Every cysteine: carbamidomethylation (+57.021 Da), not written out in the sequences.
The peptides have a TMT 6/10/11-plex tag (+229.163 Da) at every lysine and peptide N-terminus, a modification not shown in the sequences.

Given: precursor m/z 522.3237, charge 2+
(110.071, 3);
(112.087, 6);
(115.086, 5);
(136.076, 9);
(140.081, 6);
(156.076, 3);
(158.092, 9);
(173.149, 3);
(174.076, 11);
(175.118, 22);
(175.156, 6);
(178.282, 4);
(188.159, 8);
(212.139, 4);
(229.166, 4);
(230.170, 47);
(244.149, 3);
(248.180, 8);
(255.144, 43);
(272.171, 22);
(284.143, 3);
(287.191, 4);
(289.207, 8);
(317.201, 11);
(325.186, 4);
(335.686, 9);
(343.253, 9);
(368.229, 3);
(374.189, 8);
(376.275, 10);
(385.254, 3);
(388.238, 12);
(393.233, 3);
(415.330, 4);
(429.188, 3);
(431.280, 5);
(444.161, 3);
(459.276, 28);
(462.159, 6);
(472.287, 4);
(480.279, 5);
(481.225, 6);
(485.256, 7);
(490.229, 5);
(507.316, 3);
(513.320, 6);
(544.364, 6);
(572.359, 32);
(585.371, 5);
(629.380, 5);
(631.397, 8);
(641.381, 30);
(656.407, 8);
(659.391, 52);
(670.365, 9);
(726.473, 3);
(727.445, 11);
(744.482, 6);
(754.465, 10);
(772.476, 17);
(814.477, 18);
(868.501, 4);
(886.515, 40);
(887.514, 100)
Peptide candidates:
- SAALSLPR (99%)
Chemical formula: C43[13C]4H83N12[15N]O13 | Calculated monoisotopic mass: 1042.6338 Da | Precursor mass error: -0.9 ppm | Intensity explained: 55% | Backbone bonds with an ion: 7 of 7 | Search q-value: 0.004 | From protein: EMILIN-1 (Emilin1, Q99K41) | Residues: 875-882 | Protein's organism: Mus musculus | Termini: one end was not made by the enzyme
Annotation:
- R-NH3 immonium, 112.087
- y1-NH3, 158.092
- y1, 175.118
- whole tag, 230.170
- y2-NH3, 255.144
- y2, 272.171
- a1, 289.207
- b1, 317.201
- y3-NH3, 368.229
- y3, 385.254
- b2, 388.238
- a3, 431.280
- b3, 459.276
- y4, 472.287
- precursor-H2O++, 513.320
- a4, 544.364
- b4, 572.359
- y5, 585.371
- a5, 631.397
- b5-H2O, 641.381
- y6, 656.407
- b5, 659.391
- y7, 727.445
- a6, 744.482
- b6-H2O, 754.465
- b6, 772.476

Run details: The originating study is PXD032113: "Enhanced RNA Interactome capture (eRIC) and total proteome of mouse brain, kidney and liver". The sample derives from Mus musculus. Conditions of this sample: strain: C57BL/6J; genotype: wild type. The peptides result from digestion with trypsin. The measurements were made on Orbitrap Fusion Lumos.